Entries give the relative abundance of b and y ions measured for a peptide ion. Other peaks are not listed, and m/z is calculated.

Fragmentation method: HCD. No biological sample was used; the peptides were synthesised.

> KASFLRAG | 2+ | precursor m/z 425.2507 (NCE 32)
200.139	5 <b2>
303.178	4 <y3>
416.262	9 <y4>
563.330	11 <y5>
650.362	81 <y6>
721.399	100 <y7>

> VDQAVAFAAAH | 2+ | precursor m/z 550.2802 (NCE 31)
156.077	54 <y1>
215.103	27 <b2>
227.114	32 <y2>
298.151	21 <y3>
343.161	52 <b3>
369.188	36 <y4>
414.198	51 <b4>
443.233	4 <y9++>
513.267	5 <b5>
516.257	47 <y5>
587.294	100 <y6>
686.362	62 <y7>
757.399	53 <y8>
885.458	5 <y9>
1000.485	12 <y10>

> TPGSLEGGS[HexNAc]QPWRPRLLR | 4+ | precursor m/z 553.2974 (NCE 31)
175.119	3 <y1>
199.108	15 <b2>
256.129	1 <b3>
343.161	5 <b4>
456.245	2 <b5>
523.627	1 <y11+++>
542.634	16 <y12+++>
547.341	3 <y8++>
585.288	3 <b6>
585.648	19 <y13+++>
623.343	18 <y14+++>
652.353	21 <y15+++>
671.361	100 <y16+++>
703.711	27 <y17+++>
813.447	8 <y12++>
877.968	6 <y13++>

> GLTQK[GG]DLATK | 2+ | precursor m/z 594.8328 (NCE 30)
147.113	20 <y1>
171.113	27 <b2>
248.160	30 <y2>
272.160	12 <b3>
319.198	22 <y3>
400.219	2 <b4>
432.282	19 <y4>
459.256	11 <y7++>
471.256	4 <b8++>
509.780	100 <y8++>
547.309	27 <y5>
566.322	17 <y9++>
642.357	5 <b5>
757.384	4 <b6>
789.446	44 <y6>
870.468	4 <b7>
917.505	20 <y7>
941.505	5 <b8>
1018.553	31 <y8>
1042.553	3 <b9>

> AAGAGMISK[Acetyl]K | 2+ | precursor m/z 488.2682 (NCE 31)
143.081	52 <b2>
147.113	25 <y1>
200.103	65 <b3>
271.140	7 <b4>
317.218	25 <y2>
324.691	5 <y5++>
328.162	3 <b5>
388.720	2 <y7++>
404.250	60 <y3>
459.202	3 <b6>
517.334	56 <y4>
648.375	25 <y5>
705.396	100 <y6>
776.433	24 <y7>
833.455	90 <y8>
904.492	9 <y9>

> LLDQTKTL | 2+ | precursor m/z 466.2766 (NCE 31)
132.102	11 <y1>
227.175	42 <b2>
233.150	16 <y2>
342.202	11 <b3>
361.245	27 <y3>
462.292	33 <y4>
590.351	18 <y5>
705.378	100 <y6>
800.451	10 <b7>
818.462	36 <y7>

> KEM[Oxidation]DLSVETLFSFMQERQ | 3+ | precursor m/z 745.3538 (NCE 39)
147.076	100 <y1>
303.178	18 <y2>
432.220	15 <y3>
525.245	8 <b9++>
560.279	24 <y4>
633.291	8 <b5>
691.319	35 <y5>
720.323	13 <b6>
801.385	9 <y13++>
819.392	18 <b7>
838.388	27 <y6>
925.420	43 <y7>
948.434	11 <b8>
1049.482	10 <b9>
1072.488	27 <y8>

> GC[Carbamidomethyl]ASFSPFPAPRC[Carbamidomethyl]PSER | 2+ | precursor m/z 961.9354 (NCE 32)
175.119	100 <y1>
218.059	17 <b2>
289.096	19 <b3>
304.162	6 <y2>
488.246	24 <y4>
535.264	11 <y9++>
610.229	5 <b6>
648.277	12 <y5>
657.325	24 <y11++>
700.841	15 <y12++>
774.375	8 <y13++>
817.891	9 <y14++>
853.409	21 <y15++>
854.350	5 <b8>
901.431	11 <y7>
933.425	5 <y16++>
1022.440	4 <b10>
1069.521	5 <y9>
1216.589	4 <y10>
1275.594	5 <b12>
1313.642	6 <y11>
1400.674	4 <y12>
1435.625	4 <b13>
1748.752	17 <b16>

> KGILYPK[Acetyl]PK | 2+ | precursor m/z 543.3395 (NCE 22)
186.124	8 <b2>
244.166	40 <y2>
299.208	18 <b3>
412.292	27 <b4>
421.760	4 <b7++>
511.324	62 <y4>
575.355	38 <b5>
674.387	47 <y5>
787.471	34 <y6>
842.513	48 <b7>
900.555	16 <y7>
957.577	100 <y8>